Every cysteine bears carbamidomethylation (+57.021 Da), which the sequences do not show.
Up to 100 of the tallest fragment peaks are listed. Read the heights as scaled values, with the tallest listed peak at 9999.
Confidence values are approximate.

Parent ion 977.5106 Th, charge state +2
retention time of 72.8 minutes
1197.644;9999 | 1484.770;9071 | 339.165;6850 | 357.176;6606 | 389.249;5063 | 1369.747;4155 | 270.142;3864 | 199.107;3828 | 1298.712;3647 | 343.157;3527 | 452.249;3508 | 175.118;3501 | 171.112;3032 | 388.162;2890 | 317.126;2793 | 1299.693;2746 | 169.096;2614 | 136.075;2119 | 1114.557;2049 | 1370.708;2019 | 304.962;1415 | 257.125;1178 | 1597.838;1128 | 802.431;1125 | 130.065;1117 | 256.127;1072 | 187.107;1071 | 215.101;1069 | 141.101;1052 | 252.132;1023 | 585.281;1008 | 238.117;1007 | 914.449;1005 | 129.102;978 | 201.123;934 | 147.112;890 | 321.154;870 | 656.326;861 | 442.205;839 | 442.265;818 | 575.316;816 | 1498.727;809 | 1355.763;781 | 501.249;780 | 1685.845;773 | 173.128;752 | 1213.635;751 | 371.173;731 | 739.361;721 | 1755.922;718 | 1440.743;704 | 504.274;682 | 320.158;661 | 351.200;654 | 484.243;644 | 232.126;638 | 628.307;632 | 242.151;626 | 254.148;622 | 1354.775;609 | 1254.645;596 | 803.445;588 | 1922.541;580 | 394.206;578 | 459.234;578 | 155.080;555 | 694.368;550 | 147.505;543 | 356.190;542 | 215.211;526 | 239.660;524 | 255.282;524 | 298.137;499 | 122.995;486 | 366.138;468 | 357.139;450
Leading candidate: TPASIN[Deamidated]ATPANINLADLTR, 99%
Chemical formula: C83H140N24O30 | Explained intensity: 62% | Bond coverage: 12 of 18 | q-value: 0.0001 | Measured neutral mass: 1953.007 Da
Labelled peaks:
1197.644	y11
1484.770	y14
339.165	b4-H2O
357.176	b4
389.249	y3
1369.747	y13
270.142	b3
199.107	b2
1298.712	y12
452.249	b5-H2O
175.118	y1
171.112	a2
169.096	PA internal
1597.838	y15
802.431	y7
256.127	PAS internal
141.101	PA-CO internal
252.132	b3-H2O
585.281	b6
238.117	PAS-H2O internal
201.123	SI internal
656.326	b7
575.316	y5
173.128	SI-CO internal
739.361	b8-H2O
1755.922	y17
504.274	y4
242.151	a3

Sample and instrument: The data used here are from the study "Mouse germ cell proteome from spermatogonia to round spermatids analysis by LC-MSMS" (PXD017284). Sampled organism(s): Mus musculus. The sample: material: male germ cells; fraction: fraction 3. The peptides result from digestion with trypsin. The instrument in this experiment was Q Exactive HF; ions were fragmented by HCD.